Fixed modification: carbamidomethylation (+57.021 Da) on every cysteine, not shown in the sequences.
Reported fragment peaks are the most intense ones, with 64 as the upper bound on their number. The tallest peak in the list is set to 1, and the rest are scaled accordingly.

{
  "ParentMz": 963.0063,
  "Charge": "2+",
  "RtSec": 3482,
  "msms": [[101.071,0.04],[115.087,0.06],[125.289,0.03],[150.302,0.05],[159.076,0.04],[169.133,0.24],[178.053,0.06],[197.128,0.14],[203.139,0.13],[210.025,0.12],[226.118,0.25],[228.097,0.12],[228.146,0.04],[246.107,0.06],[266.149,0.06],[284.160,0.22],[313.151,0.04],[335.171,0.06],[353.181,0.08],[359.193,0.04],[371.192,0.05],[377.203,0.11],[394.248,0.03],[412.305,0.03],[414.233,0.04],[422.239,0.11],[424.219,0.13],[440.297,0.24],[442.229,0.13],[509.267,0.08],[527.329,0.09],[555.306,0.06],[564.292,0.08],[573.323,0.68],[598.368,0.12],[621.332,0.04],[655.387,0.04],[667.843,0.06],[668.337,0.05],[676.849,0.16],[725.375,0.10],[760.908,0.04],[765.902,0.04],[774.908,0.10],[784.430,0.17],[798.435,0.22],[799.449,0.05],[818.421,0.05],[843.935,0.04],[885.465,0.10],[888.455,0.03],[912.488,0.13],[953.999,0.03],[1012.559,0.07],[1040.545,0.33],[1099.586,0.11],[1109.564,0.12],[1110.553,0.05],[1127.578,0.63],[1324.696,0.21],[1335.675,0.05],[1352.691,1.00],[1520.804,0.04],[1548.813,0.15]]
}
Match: ARIVSAGEQQSPQPVSSAL
Chance of being right: 0.99
Modifications: none
Elemental formula: C81H137N25O29
Precursor mass error: -1.7 ppm
Cleavages seen: 14 of 18
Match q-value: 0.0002
Protein: Lethal(2) giant larvae protein homolog 1 (LLGL1, Q15334)
Residues: 410-428
Precursor neutral mass: 1923.998 Da
Identified fragments: y2 (203.14); y4 (377.20); y6 (573.32); y8 (798.44); y9 (885.47); b2 (228.15); b4 (440.30); b5 (527.33); b6 (598.37); b7 (655.39); b8 (784.43); b9 (912.49); b10 (1040.55); b11 (1127.58); b11^2 (564.29); b13 (1352.69); b13^2 (676.85); b14^2 (725.38); b15 (1548.81); b15^2 (774.91); b16^2 (818.42); y4-H2O (359.19); b11-H2O (1109.56); b11-NH3 (1110.55); b13-H2O^2 (667.84); b13-NH3^2 (668.34); b15-H2O^2 (765.90); b18-H2O^2 (888.46); a4 (412.31); a11 (1099.59); a13 (1324.70); p-H2O^2 (954.00); internal SA (159.08); internal PV-CO (169.13); internal PV (197.13); internal PQ (226.12); internal SSA-H2O (228.10); internal SSA (246.11); internal PVS-H2O (266.15); internal PVS (284.16); internal QSP (313.15); internal PVSS (371.19); internal PQPV (422.24); internal PVSSA (442.23); imm. Q (101.07)

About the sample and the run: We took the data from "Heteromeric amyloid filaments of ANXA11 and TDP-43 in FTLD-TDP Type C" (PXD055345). The sample analysed here came from Homo sapiens. Recorded for this sample: material: prefrontal cortex, sarkosyl-insoluble filament extract; clinical group: FTLD-TDP type C; extract: sarkosyl-insoluble, chymotrypsin digest; fraction: 3. Protease: chymotrypsin. How were the spectra acquired? On Q Exactive Plus, using HCD.